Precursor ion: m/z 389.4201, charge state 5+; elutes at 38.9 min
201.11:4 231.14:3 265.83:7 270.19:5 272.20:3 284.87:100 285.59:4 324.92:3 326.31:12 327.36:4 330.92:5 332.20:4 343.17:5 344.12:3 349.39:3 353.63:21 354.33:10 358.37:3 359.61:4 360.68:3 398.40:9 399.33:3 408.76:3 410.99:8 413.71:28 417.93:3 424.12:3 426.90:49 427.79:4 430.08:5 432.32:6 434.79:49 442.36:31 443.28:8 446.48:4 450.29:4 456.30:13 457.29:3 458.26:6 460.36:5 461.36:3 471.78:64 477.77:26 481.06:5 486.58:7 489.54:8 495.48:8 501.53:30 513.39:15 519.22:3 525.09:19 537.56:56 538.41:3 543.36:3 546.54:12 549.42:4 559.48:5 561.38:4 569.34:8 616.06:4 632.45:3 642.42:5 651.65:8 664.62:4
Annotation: b2 = 270.19, b3-NH3 = 354.33, y9^3 = 410.99, b8^2 = 413.71, y6^2 = 426.90, y10^3 = 434.79, b4 = 442.36, b4+i = 443.28, y3 = 456.30, y3+i = 457.29, b9^2 or y11^3 = 477.77, y12^3 = 501.53, b5 = 513.39, y13^3 = 525.09, b10-H2O^2 = 537.56, b10^2 = 546.54, y4 = 569.34, b6 = 642.42, y10^2 = 651.65
Peptide matches: {"RITAAEALKHPWISH[Carbamidomethyl]R": "favoured"}
Precursor neutral mass: 1942.064 Da

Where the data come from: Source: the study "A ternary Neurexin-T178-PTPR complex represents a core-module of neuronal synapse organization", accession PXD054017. Species in the dataset: Mus musculus and Rattus norvegicus. Brain or neuron membrane fractions solubilized in CL-91, affinity-purified, run briefly on SDS-PAGE, lanes cut in two sections, in-gel trypsin digest; nanoLC C18, acetic acid/acetonitrile gradient, Orbitrap Elite (CID top10) or Q Exactive HF-X (HCD top25), positive mode. Conditions of this sample: material: brain membrane fraction; treatment: affinity purification with anti-RTN4R; method: Orbitrap Elite, CID top10. The enzyme used for digestion was trypsin. Fragment m/z values are accurate only to about 0.5.